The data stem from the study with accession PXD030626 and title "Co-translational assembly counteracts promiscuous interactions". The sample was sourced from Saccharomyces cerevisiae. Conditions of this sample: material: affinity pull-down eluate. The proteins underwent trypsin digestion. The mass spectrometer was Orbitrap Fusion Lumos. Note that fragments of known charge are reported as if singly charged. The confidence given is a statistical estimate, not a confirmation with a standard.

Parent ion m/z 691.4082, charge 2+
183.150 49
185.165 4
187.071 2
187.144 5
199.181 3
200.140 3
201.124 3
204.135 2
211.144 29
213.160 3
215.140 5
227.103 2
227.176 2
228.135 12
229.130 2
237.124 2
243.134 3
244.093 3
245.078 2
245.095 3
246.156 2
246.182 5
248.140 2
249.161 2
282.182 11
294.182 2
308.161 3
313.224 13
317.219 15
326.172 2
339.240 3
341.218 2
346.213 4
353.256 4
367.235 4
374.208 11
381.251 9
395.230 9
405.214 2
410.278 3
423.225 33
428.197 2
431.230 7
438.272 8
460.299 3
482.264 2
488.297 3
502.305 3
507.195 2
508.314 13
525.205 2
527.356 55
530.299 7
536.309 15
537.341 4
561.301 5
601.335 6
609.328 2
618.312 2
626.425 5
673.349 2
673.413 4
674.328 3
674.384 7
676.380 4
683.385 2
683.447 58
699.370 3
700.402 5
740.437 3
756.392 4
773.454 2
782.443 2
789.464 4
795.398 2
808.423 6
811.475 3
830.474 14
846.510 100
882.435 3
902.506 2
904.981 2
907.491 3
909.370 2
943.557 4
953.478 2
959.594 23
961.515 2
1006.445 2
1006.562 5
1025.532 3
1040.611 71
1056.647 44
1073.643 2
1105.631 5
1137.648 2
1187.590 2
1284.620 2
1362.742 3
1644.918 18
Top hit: [Glu->pyro-Glu]-ETLPLYGVPIAVK, moderate, 75% / anything else, very weak, 25%
Peaks accounted for: internal-LP-CO 183.150, internal-TL-CO 187.144, internal-LP 211.144, internal-TL 215.140, y2 246.182, internal-PIA 282.182, b3-H2O 308.161, y3 317.219, b3 326.172, internal-GVPI 367.235, internal-PLY 374.208, internal-VPIA 381.251, a4 395.230, b4-H2O 405.214, b4 423.225, internal-PLYG 431.230, a5 508.314, y5 527.356, internal-PLYGV 530.299, b5 536.309, y6 626.425, y7 683.447, b6 699.370, b7 756.392, y8 846.510, y9 959.594, y10 1056.647